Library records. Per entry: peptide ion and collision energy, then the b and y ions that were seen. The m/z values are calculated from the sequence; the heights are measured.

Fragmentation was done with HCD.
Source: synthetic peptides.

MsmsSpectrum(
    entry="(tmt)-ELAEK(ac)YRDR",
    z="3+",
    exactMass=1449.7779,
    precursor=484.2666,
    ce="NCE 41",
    masses=[175.119, 223.627, 290.146, 305.159, 359.213, 390.212, 454.733, 472.297, 490.251, 543.334, 546.793, 581.327, 609.310, 638.840, 672.377, 779.416, 842.482, 979.496],
    heights=[100.0, 2.0, 25.0, 5.0, 90.0, 37.0, 5.0, 85.0, 13.0, 62.0, 33.0, 5.0, 2.0, 18.0, 32.0, 1.0, 7.0, 3.0],
    assignment=["y(1)", "y(3)^2+", "y(2)", "y(4)^2+", "b(1)", "y(5)^2+", "y(6)^2+", "b(2)", "y(7)^2+", "b(3)", "y(8)^2+", "b(7)^2+", "y(4)", "b(8)^2+", "b(4)", "y(5)", "b(5)", "y(7)"]
)

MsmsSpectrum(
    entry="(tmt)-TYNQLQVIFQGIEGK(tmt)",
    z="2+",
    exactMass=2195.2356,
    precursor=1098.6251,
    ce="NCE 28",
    masses=[331.218, 376.276, 433.297, 494.281, 562.340, 608.324, 732.445, 736.383, 849.467, 860.504, 977.525, 1007.572, 1076.594, 1120.656, 1189.678, 1219.725, 1336.746, 1347.783, 1460.867, 1464.805, 1634.910],
    heights=[21.9, 25.0, 72.9, 25.0, 42.7, 12.5, 72.9, 34.4, 55.2, 36.5, 44.8, 100.0, 96.9, 56.2, 72.9, 31.2, 18.8, 38.5, 14.6, 24.0, 20.8],
    assignment=["b(1)", "y(1)", "y(2)", "b(2)", "y(3)", "b(3)", "y(5)", "b(4)", "b(5)", "y(6)", "b(6)", "y(7)", "b(7)", "y(8)", "b(8)", "y(9)", "b(9)", "y(10)", "y(11)", "b(10)", "b(12)"]
)

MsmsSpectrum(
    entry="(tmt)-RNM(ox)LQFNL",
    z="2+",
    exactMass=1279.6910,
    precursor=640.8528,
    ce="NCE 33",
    masses=[246.145, 380.720, 393.213, 444.750, 518.284, 575.305, 888.492],
    heights=[27.3, 9.1, 18.2, 54.5, 36.4, 100.0, 18.2],
    assignment=["y(2)", "b(4)^2+", "y(3)", "b(5)^2+", "b(6)^2+", "b(7)^2+", "b(5)"]
)

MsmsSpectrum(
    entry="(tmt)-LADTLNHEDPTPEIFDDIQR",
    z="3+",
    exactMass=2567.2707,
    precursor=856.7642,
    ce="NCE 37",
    masses=[175.119, 303.178, 343.254, 414.291, 416.262, 497.780, 529.318, 531.289, 562.301, 566.785, 619.814, 630.366, 646.315, 668.341, 718.865, 743.450, 793.384, 831.912, 857.493, 888.454, 906.468, 994.552, 1035.510, 1123.594, 1132.563, 1133.557, 1233.611, 1238.621, 1330.664, 1445.691, 1574.733],
    heights=[17.0, 5.0, 13.0, 9.0, 38.0, 24.0, 47.0, 38.0, 20.0, 5.0, 61.0, 40.0, 7.0, 4.0, 2.0, 38.0, 14.0, 3.0, 100.0, 2.0, 17.0, 6.0, 7.0, 3.0, 46.0, 24.0, 5.0, 7.0, 55.0, 8.0, 3.0],
    assignment=["y(1)", "y(2)", "b(1)", "b(2)", "y(3)", "b(7)^2+", "b(3)", "y(4)", "b(8)^2+", "y(9)^2+", "b(9)^2+", "b(4)", "y(5)", "b(10)^2+", "b(11)^2+", "b(5)", "y(6)", "b(13)^2+", "b(6)", "b(14)^2+", "y(7)", "b(7)", "y(8)", "b(8)", "y(9)", "b(18)^2+", "y(10)", "b(9)", "y(11)", "y(12)", "y(13)"]
)

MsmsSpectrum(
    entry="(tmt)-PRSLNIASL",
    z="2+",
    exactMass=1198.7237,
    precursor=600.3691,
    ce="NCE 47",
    masses=[132.102, 219.134, 342.224, 399.245, 455.787, 483.324, 491.306, 570.356, 683.440, 797.483, 910.567, 981.604],
    heights=[25.0, 23.0, 7.0, 100.0, 14.0, 5.0, 6.0, 4.0, 9.0, 65.0, 4.0, 1.0],
    assignment=["y(1)", "y(2)", "b(4)^2+", "b(5)^2+", "b(6)^2+", "b(2)", "b(7)^2+", "b(3)", "b(4)", "b(5)", "b(6)", "b(7)"]
)

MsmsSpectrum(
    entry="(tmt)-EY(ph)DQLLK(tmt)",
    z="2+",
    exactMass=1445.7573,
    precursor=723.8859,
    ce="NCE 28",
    masses=[359.213, 376.276, 489.360, 602.444, 717.269, 730.502, 845.328, 845.529, 958.412, 1071.496, 1088.559],
    heights=[19.0, 98.0, 35.0, 15.0, 100.0, 83.0, 15.0, 5.0, 17.0, 27.0, 6.0],
    assignment=["b(1)", "y(1)", "y(2)", "y(3)", "b(3)", "y(4)", "b(4)", "y(5)", "b(5)", "b(6)", "y(6)"]
)

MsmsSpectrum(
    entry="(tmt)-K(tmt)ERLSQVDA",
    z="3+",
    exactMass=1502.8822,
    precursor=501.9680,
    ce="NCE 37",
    masses=[205.082, 294.218, 304.150, 358.739, 436.790, 536.848, 600.877, 650.411, 707.925, 788.426],
    heights=[46.2, 5.1, 2.6, 12.8, 12.8, 33.3, 100.0, 15.4, 25.6, 2.6],
    assignment=["y(2)", "b(1)^2+", "y(3)", "b(2)^2+", "b(3)^2+", "b(5)^2+", "b(6)^2+", "b(7)^2+", "b(8)^2+", "y(7)"]
)

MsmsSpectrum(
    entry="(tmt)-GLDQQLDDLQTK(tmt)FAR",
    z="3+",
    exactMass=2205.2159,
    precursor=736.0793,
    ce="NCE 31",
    masses=[175.119, 246.156, 287.192, 375.745, 393.224, 400.276, 426.269, 490.298, 515.303, 546.840, 604.353, 643.361, 661.867, 718.409, 750.482, 771.420, 782.438, 846.468, 851.530, 884.504, 903.981, 907.507, 960.523, 979.589, 981.041, 999.531, 1016.559, 1092.673, 1114.558, 1227.642, 1322.727, 1355.700],
    heights=[18.0, 3.0, 5.0, 2.0, 3.0, 8.0, 3.0, 4.0, 48.0, 100.0, 60.0, 12.0, 3.0, 5.0, 2.0, 16.0, 3.0, 27.0, 5.0, 5.0, 5.0, 5.0, 3.0, 5.0, 6.0, 26.0, 20.0, 3.0, 42.0, 3.0, 4.0, 1.0],
    assignment=["y(1)", "y(2)", "b(1)", "y(4)^2+", "y(3)", "b(2)", "y(5)^2+", "y(6)^2+", "b(3)", "y(7)^2+", "y(8)^2+", "b(4)", "y(9)^2+", "y(10)^2+", "y(4)", "b(5)", "y(11)^2+", "y(12)^2+", "y(5)", "b(6)", "y(13)^2+", "b(12)^2+", "y(14)^2+", "y(6)", "b(13)^2+", "b(7)", "b(14)^2+", "y(7)", "b(8)", "b(9)", "y(9)", "b(10)"]
)

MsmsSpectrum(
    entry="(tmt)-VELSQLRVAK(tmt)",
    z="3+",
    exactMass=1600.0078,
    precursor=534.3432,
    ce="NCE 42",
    masses=[329.239, 376.276, 447.313, 458.281, 472.316, 515.832, 528.324, 546.381, 571.365, 572.374, 636.896, 658.397, 786.456, 899.540],
    heights=[35.0, 50.0, 100.0, 79.0, 11.0, 14.0, 43.0, 76.0, 53.0, 48.0, 37.0, 44.0, 54.0, 14.0],
    assignment=["b(1)", "y(1)", "y(2)", "b(2)", "y(6)^2+", "y(7)^2+", "b(7)^2+", "y(3)", "b(3)", "y(8)^2+", "y(9)^2+", "b(4)", "b(5)", "b(6)"]
)

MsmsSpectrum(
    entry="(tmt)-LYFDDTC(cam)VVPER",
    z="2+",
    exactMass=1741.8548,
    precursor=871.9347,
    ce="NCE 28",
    masses=[175.119, 304.162, 343.254, 401.214, 500.283, 506.318, 599.351, 653.386, 759.382, 768.413, 860.429, 883.440, 975.456, 984.488, 1090.483, 1144.518, 1237.552, 1243.587, 1342.655, 1400.615, 1568.750],
    heights=[46.2, 2.1, 77.4, 52.7, 12.9, 34.4, 4.3, 10.8, 4.3, 54.8, 100.0, 79.6, 41.9, 4.3, 10.8, 8.6, 18.3, 16.1, 30.1, 29.0, 7.5],
    assignment=["y(1)", "y(2)", "b(1)", "y(3)", "y(4)", "b(2)", "y(5)", "b(3)", "y(6)", "b(4)", "y(7)", "b(5)", "y(8)", "b(6)", "y(9)", "b(7)", "y(10)", "b(8)", "b(9)", "y(11)", "b(11)"]
)

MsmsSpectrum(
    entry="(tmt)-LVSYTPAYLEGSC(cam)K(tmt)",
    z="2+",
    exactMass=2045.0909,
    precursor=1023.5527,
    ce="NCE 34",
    masses=[343.254, 376.276, 442.323, 529.355, 536.306, 623.338, 627.323, 677.847, 680.360, 692.418, 793.466, 809.402, 922.487, 961.556, 1085.550, 1124.619, 1156.587, 1237.703, 1253.640, 1354.687, 1366.746, 1423.767, 1510.799, 1517.751, 1604.783, 1703.851],
    heights=[100.0, 26.0, 81.0, 57.0, 23.0, 16.0, 5.0, 1.0, 56.0, 54.0, 88.0, 30.0, 24.0, 13.0, 18.0, 13.0, 6.0, 7.0, 90.0, 24.0, 9.0, 2.0, 2.0, 9.0, 17.0, 8.0],
    assignment=["b(1)", "y(1)", "b(2)", "b(3)", "y(2)", "y(3)", "y(9)^2+", "y(10)^2+", "y(4)", "b(4)", "b(5)", "y(5)", "y(6)", "b(7)", "y(7)", "b(8)", "y(8)", "b(9)", "y(9)", "y(10)", "b(10)", "b(11)", "b(12)", "y(11)", "y(12)", "y(13)"]
)

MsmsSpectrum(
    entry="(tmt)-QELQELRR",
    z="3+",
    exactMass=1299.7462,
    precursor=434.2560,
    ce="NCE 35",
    masses=[166.114, 175.119, 222.656, 287.177, 331.220, 351.206, 358.229, 407.748, 444.304, 472.270, 487.271, 600.355, 701.405, 728.414, 814.489, 857.457, 943.532],
    heights=[1.0, 61.0, 38.0, 3.0, 3.0, 4.0, 48.0, 18.0, 6.0, 5.0, 100.0, 24.0, 5.0, 13.0, 1.0, 10.0, 3.0],
    assignment=["y(2)^2+", "y(1)", "y(3)^2+", "y(4)^2+", "y(2)", "y(5)^2+", "b(1)", "y(6)^2+", "y(3)", "y(7)^2+", "b(2)", "b(3)", "y(5)", "b(4)", "y(6)", "b(5)", "y(7)"]
)

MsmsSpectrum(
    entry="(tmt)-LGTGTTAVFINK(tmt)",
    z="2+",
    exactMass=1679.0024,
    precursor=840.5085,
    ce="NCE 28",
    masses=[343.254, 376.276, 400.276, 490.319, 501.323, 558.345, 603.403, 659.393, 750.471, 760.440, 849.540, 920.577, 930.546, 1021.624, 1077.614, 1190.698, 1280.741, 1304.741, 1337.763],
    heights=[71.0, 48.0, 26.0, 91.0, 31.0, 19.0, 40.0, 24.0, 100.0, 21.0, 37.0, 18.0, 59.0, 20.0, 38.0, 38.0, 11.0, 19.0, 53.0],
    assignment=["b(1)", "y(1)", "b(2)", "y(2)", "b(3)", "b(4)", "y(3)", "b(5)", "y(4)", "b(6)", "y(5)", "y(6)", "b(8)", "y(7)", "b(9)", "b(10)", "y(10)", "b(11)", "y(11)"]
)

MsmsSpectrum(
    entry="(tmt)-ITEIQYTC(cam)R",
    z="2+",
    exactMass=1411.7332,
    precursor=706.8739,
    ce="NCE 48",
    masses=[175.119, 335.150, 343.254, 436.197, 444.302, 573.345, 599.261, 686.429, 727.319, 814.487, 840.403, 969.446, 1070.494],
    heights=[52.0, 16.0, 43.0, 7.0, 31.0, 100.0, 6.0, 21.0, 2.0, 10.0, 5.0, 1.0, 3.0],
    assignment=["y(1)", "y(2)", "b(1)", "y(3)", "b(2)", "b(3)", "y(4)", "b(4)", "y(5)", "b(5)", "y(6)", "y(7)", "y(8)"]
)